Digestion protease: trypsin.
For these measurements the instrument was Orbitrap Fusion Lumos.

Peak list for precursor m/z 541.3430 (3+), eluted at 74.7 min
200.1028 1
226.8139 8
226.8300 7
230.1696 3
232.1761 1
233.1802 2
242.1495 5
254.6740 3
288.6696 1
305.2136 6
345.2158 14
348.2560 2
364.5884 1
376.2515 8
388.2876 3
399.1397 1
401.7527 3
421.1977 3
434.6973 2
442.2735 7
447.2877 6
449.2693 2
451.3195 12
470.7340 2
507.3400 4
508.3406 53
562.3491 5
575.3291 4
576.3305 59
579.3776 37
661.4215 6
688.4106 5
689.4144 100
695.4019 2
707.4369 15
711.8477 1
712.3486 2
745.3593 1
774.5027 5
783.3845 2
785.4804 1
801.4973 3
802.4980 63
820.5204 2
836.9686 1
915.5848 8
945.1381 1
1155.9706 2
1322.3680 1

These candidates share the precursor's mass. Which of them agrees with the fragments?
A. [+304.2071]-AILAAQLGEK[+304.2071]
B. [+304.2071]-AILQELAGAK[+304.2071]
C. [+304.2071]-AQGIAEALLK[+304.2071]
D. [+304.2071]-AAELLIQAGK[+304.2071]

D - [+304.2071]-AAELLIQAGK[+304.2071]. Matching the b and y ions to the spectrum gives 2 for A, 3 for B, 2 for C and 12 for D.

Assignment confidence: high
Interpreted peaks: 451.3195 (y1), 508.3406 (y2), 254.6740 (y2^2), 579.3776 (y3), 707.4369 (y4), 820.5204 (y5), 376.2515 (b1), 447.2877 (b2), 576.3305 (b3), 689.4144 (b4), 802.4980 (b5), 915.5848 (b6), 562.3491 (y3-NH3), 348.2560 (a1), 661.4215 (a4), 774.5027 (a5), 200.1028 (int. QA), 242.1495 (int. IQ), 305.2136 (cleaved tag)